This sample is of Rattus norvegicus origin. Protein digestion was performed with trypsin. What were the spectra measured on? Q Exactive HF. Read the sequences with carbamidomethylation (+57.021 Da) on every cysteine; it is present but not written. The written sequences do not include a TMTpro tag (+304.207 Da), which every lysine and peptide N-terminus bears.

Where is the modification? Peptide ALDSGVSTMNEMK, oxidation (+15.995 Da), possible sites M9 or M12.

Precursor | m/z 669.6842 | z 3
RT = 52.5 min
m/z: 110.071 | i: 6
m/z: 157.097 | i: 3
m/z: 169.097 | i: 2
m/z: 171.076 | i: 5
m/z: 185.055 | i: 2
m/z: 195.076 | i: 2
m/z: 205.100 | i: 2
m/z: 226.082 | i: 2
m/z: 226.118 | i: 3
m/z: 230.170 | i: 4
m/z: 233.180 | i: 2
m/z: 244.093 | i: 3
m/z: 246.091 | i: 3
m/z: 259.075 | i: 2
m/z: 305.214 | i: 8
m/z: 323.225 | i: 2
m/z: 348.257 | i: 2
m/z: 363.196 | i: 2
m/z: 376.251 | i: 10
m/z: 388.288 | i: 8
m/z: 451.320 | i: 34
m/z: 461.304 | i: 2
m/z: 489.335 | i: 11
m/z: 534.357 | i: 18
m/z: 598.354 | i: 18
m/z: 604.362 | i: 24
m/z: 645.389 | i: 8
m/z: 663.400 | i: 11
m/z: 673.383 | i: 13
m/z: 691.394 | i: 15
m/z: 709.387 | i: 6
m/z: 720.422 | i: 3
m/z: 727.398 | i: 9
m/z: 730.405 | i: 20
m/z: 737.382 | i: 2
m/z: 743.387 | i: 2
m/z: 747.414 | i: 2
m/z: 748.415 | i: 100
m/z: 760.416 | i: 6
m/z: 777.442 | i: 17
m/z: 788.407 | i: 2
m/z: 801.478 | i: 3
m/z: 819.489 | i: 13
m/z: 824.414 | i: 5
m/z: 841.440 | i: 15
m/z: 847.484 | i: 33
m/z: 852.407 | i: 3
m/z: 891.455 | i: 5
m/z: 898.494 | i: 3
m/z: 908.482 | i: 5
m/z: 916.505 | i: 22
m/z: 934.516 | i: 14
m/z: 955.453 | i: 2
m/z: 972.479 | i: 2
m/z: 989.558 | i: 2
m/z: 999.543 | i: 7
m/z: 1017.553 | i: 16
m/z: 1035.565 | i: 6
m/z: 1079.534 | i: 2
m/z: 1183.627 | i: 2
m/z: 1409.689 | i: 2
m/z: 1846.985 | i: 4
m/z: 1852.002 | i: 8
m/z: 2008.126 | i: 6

The site that agrees with y2 at 598.354, y3 at 727.398 and y4 at 841.440 is M12 and not M9. It is on M12, making the peptide ALDSGVSTMNEM[+15.9949]K.

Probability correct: 0.99
Ions assigned:
GV internal 157.097
NE-H2O internal 226.082
NE internal 244.093
MN internal 246.091
whole tag 305.214
a1 348.257
b1 376.251
y1 451.320
b2 489.335
y2-CH4SO 534.357
y2 598.354
b3 604.362
a4 663.400
b4-H2O 673.383
b4 691.394
y3-H2O 709.387
a5 720.422
y3 727.398
b5-H2O 730.405
b5 748.415
y4-CH4SO 777.442
a6 819.489
y4-NH3 824.414
y4 841.440
b6 847.484
y5-CH4SO 908.482
b7-H2O 916.505
b7 934.516
y5-NH3 955.453
y5 972.479
b8-H2O 1017.553
b8 1035.565
b11 1409.689